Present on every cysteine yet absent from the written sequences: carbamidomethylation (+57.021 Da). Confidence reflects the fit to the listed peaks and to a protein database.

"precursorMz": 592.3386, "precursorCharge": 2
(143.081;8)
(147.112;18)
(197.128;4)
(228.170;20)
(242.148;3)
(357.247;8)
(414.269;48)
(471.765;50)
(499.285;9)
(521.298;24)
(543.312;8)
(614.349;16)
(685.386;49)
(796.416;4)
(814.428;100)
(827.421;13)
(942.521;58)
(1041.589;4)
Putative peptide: AAVKEAAEGPLK
Probability: 0.99
Chemical formula: C52H90N14O17
Mass error: +1.5 ppm
Bond coverage: 9 of 11
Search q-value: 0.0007
Residues whose order the peaks leave open: P10-L11
Explained peaks:
143.081 → b2
147.112 → y1
228.170 → internal VK
242.148 → b3
357.247 → y3
414.269 → y4
471.765 → y9++
499.285 → b5
521.298 → y10++
543.312 → y5
614.349 → y6
685.386 → y7
796.416 → y8-H2O
814.428 → y8
827.421 → b9
942.521 → y9
1041.589 → y10

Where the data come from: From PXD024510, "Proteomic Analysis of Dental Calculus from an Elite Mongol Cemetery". Sample conditions: organism: Homo sapiens; material: dental calculus (archaeological); extract: SP3 protein extraction, trypsin digest. Protease used: trypsin. Which instrument? Q Exactive.